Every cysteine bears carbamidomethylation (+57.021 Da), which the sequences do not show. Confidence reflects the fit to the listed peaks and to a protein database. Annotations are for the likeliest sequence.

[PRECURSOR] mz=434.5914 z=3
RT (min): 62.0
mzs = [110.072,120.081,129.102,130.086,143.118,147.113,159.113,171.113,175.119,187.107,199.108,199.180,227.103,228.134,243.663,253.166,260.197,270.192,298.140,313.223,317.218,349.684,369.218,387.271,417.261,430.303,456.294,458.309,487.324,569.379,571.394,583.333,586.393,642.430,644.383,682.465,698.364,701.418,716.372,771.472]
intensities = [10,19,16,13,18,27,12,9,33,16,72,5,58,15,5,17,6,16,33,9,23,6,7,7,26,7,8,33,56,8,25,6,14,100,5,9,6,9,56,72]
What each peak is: 147.113 y1 +K | 260.197 y2 +I | 317.218 y3 +G | 159.113 y3++ | 430.303 y4 +L | 487.324 y5 +G | 586.393 y6 +V | 701.418 y7 +D | 270.192 b2 +IR | 417.261 b3 +F | 716.372 b6 +PSD | 129.102 y1-H2O | 130.086 y1-NH3 | 253.166 b2-NH3 | 583.333 b5-H2O | 698.364 b6-H2O | 349.684 b6-H2O++ | 228.134 int. GLG | 120.081 F immonium
Top candidate: IRFPSDVGLGIK
Estimated confidence: very high
Modified residues: none
Chemical formula: C60H100N16O16
Calculated monoisotopic mass: 1300.7503 Da
Precursor mass error: +1.6 ppm
Share of listed intensity explained: 39%
Cleavages seen: 9 of 11
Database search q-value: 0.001
Precursor neutral mass: 1300.752 Da
Stretches of unproven order: I1-R2, P4-S5

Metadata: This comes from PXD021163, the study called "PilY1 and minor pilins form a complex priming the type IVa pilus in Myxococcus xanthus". The biological source of the sample is Myxococcus xanthus DK 1622. Conditions of this sample: strain: DK1622 derivative. Proteins were cut into peptides with trypsin. Spectrometer: Q Exactive.